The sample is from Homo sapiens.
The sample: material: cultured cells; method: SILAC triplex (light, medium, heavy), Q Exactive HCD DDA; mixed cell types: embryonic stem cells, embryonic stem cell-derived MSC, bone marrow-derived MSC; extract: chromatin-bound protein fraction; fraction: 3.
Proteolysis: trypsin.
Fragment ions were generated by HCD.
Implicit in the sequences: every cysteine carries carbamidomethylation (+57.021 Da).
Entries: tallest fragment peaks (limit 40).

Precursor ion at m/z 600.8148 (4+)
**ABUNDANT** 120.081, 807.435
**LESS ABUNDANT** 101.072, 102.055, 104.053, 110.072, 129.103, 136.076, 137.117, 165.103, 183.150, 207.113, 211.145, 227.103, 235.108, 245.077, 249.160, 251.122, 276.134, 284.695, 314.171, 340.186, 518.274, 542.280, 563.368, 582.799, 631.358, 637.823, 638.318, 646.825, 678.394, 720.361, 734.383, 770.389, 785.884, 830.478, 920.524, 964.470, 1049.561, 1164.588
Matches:
  KKPEISFMFQDEIEDFLRK (confident)
PTMs: none | Calculated mass: 2399.2195 Da | Error: +4.4 ppm | Matched intensity: 70% | From protein: E3 UFM1-protein ligase 1 (UFL1, O94874)
Peak annotations: 563.368 -> y4, 678.394 -> y5, 807.435 -> y6, 920.524 -> y7, 1049.561 -> y8, 1164.588 -> y9, 582.799 -> y9²⁺, 646.825 -> y10²⁺, 720.361 -> y11²⁺, 785.884 -> y12²⁺, 129.103 -> b2²⁺, 830.478 -> b7, 637.823 -> y10-H2O²⁺, 638.318 -> y10-NH3²⁺, 207.113 -> internal SF-CO, 227.103 -> internal PE, 235.108 -> internal SF, 245.077 -> internal DE, 276.134 -> internal FQ, 340.186 -> internal PEI, 101.072 -> immonium Q, 102.055 -> immonium E, 104.053 -> immonium M, 120.081 -> immonium F